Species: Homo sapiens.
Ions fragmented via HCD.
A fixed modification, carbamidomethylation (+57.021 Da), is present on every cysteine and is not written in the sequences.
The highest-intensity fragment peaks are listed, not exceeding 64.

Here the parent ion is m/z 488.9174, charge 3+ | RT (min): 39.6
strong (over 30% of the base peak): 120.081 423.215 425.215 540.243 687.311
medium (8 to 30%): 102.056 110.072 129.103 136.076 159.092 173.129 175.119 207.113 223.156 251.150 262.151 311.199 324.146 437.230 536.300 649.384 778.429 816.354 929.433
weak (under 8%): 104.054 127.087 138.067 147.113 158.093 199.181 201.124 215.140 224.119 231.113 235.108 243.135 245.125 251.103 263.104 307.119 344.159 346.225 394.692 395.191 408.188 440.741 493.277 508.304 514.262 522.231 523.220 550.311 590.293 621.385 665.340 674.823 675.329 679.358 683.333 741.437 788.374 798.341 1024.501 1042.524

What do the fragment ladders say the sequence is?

From precursor m/z 488.9174 and charge 3+, the neutral mass comes to 1463.730 Da.

With water plus a proton (19.018) as the starting point, the y ladder from the C-terminus reads:
y1 175.119: +156.101 = R
y2 262.151: +87.032 = S
y3 425.215: +163.064 = Y
y4 540.243: +115.028 = D
y5 687.311: +147.068 = F
y6 816.354: +129.043 = E
y7 929.433: +113.079 = L/I
y8 1042.524: +113.091 = L/I
The gap from the last y ion to the whole peptide (MH+) is 422.21, which corresponds to a gap, not read here

Take a proton (1.007) as the start and read the b series from the N-terminus:
b(n) 423.215: +422.208 = a gap, not read here
b(n) 536.300: +113.085 = L/I
b(n) 649.384: +113.084 = L/I
b(n) 778.429: +129.045 = E

Result: [422.208]LLEFDYSR, incomplete where a mass is shown. L = Leu or Ile.

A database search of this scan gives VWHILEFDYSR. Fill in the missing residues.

The gap of 422.208 is VWH, calculated 422.207.
Its calculated mass is 1463.720 Da, and the precursor gives 1463.730.

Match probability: 99%
Annotated peaks: 102.06 immonium E, 110.07 immonium H, 120.08 immonium F, 136.08 immonium Y, 158.09 y1-NH3, 159.09 immonium W, 175.12 y1, 215.14 int LE-CO, 223.16 int HI-CO, 235.11 int FD-CO, 243.14 int LE, 245.13 y2-NH3, 251.10 int YS, 251.15 int HI, 262.15 y2, 263.10 int FD, 324.15 int WH, 344.16 y5^2+, 408.19 y3-NH3, 423.22 b3, 425.22 y3, 437.23 int WHI, 493.28 int HILE, 508.30 a4, 522.23 y4-H2O, 523.22 y4-NH3, 536.30 b4, 540.24 y4, 550.31 int WHIL, 590.29 y9^2+, 621.39 a5, 649.38 b5, 674.82 y10-NH3^2+, 675.33 y10-NH3^2+ M+1, 683.33 y10^2+, 687.31 y5, 778.43 b6, 798.34 y6-H2O, 816.35 y6, 929.43 y7, 1042.52 y8